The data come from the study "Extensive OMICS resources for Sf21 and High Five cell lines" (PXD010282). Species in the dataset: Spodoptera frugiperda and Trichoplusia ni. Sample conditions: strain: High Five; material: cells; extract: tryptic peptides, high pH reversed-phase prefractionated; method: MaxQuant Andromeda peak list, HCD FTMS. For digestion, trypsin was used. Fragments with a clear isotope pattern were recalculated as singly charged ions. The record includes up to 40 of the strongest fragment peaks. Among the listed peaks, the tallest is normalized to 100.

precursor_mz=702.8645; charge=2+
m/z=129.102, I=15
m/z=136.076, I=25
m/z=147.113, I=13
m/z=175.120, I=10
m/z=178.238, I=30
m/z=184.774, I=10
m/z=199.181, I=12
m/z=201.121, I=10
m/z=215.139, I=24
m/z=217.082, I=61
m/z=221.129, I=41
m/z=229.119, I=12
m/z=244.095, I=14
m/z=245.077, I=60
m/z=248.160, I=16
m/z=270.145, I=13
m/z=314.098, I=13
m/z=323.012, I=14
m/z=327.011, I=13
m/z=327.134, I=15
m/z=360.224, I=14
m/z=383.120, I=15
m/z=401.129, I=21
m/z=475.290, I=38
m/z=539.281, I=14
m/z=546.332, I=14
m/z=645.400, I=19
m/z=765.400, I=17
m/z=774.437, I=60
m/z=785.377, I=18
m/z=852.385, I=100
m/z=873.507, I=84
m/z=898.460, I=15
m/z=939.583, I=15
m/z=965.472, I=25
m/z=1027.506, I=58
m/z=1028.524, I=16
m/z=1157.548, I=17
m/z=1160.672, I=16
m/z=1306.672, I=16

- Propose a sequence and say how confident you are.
  DESSLVEVANLTK
Estimated confidence: confident
Runners-up: none found

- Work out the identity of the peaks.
  129.102 = y1-H2O, 147.113 = y1, 215.139 = int LT, 217.082 = a2, 229.119 = int VE, 245.077 = b2, 248.160 = y2, 314.098 = b3-H2O, 401.129 = b4-H2O, 475.290 = y4, 546.332 = y5, 645.400 = y6, 774.437 = y7, 873.507 = y8, 1157.548 = b11, 1160.672 = y11

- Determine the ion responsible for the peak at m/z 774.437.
  Identity of m/z 774.437: y7 - the last 7 residues (EVANLTK), charge 1+.

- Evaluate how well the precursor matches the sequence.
  From the calculated m/z, 702.8645, an error of 0.0 ppm follows.